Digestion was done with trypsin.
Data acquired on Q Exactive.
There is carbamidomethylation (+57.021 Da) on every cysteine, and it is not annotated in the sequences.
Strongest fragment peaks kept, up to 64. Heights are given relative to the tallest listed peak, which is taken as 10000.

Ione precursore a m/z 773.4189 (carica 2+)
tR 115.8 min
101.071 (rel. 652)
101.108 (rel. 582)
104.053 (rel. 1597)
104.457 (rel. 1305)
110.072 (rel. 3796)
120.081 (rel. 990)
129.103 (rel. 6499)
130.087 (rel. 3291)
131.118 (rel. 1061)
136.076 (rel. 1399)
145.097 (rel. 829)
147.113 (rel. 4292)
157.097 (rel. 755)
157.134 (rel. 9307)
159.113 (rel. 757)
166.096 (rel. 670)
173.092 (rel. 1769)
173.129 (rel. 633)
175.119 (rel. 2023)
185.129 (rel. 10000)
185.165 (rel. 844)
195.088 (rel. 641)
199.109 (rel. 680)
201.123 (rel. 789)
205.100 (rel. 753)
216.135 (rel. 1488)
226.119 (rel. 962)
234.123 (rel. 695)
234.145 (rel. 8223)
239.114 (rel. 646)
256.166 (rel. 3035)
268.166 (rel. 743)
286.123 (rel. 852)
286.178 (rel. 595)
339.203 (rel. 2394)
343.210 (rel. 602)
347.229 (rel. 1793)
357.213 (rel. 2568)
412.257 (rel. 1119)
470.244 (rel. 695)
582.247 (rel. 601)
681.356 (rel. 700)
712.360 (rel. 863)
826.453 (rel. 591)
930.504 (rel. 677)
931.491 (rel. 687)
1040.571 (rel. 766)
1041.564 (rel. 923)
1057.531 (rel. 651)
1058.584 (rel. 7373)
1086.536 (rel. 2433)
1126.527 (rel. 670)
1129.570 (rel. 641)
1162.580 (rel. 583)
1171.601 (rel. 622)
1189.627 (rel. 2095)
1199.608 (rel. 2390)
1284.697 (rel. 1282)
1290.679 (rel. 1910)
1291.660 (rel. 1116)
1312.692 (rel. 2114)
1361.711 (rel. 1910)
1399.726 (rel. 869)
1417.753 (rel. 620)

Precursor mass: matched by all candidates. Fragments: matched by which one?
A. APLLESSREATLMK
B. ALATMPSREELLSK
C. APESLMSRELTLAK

Candidate B, ALATMPSREELLSK. A count of matched b and y ions gives 2 for A, 15 for B and 2 for C.

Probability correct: 99%
Annotated peaks: 185.13 is b2 | 157.13 is a2 | 234.15 is y2 | 1058.58 is y9 | 129.10 is y1-H2O | 147.11 is y1 | 130.09 is y1-NH3 | 256.17 is b3 | 357.21 is b4 | 1086.54 is b10 | 339.20 is b4-H2O | 1199.61 is b11 | 1312.69 is b12 | 1189.63 is y10 | 1290.68 is y11 | 1361.71 is y12 | 347.23 is y3 | 173.09 is int. AT | 104.05 is imm M | 216.14 is y2-H2O | 1284.70 is a12 | 1041.56 is y9-NH3 | 1399.73 is b13 | 712.36 is int. PSREEL | 145.10 is int. AT-CO | 201.12 is int. LS | 1040.57 is y9-H2O | 268.17 is int. LAT-H2O | 681.36 is y12++ | 470.24 is b5-H2O | 173.13 is int. LS-CO | 286.18 is int. LAT | 101.11 is imm K